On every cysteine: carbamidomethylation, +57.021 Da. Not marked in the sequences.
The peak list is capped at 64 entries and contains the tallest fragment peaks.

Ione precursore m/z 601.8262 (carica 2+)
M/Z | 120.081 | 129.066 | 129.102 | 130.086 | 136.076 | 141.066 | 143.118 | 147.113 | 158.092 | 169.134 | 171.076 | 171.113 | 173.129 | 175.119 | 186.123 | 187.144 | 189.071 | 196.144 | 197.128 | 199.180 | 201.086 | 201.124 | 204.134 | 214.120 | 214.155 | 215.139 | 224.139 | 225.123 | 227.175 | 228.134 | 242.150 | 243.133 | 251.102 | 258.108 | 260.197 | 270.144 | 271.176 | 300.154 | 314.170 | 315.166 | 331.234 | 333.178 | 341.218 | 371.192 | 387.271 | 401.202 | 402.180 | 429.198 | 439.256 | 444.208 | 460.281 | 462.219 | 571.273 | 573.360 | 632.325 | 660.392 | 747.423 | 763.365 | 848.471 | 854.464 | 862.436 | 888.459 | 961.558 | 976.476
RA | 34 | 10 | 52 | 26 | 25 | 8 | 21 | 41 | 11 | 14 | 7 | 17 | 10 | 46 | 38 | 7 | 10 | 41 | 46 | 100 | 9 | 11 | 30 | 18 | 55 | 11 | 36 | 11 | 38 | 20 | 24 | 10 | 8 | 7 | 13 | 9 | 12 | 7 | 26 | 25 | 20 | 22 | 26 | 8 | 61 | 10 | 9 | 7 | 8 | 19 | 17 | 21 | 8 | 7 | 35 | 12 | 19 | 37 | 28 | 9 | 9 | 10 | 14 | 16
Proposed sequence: IINVMGLEEGK
Reliability: confident, 99%
Also possible: none found
Modifications: none
Calculated mass: 1201.6377 Da
Precursor error: +0.2 ppm
Matched intensity: 41%
Bond coverage: 8 of 10
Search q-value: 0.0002
Protein match: Protein PyrBI (pyrBI, Q04595)
Observed mass: 1201.638 Da
Order not fixed by the main ion series: G6-L7
Peak annotations: 199.180: a2; 129.102: y1-H2O; 147.113: y1; 227.175: b2; 186.123: y2-H2O; 763.365: y7; 632.325: y6; 204.134: y2; 341.218: b3; 130.086: y1-NH3; 315.166: y3-H2O; 333.178: y3; 462.219: y4; 444.208: y4-H2O; 976.476: y9; 402.180: internal-NVMG; 862.436: y8; 300.154: internal-GLE; 429.198: internal-GLEE

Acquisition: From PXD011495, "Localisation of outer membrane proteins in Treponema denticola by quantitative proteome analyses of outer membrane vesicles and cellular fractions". The sample derives from Treponema denticola ATCC 35405. Recorded for this sample: strain: ATCC 35405. The proteins were cleaved with trypsin. Instrument: Q Exactive.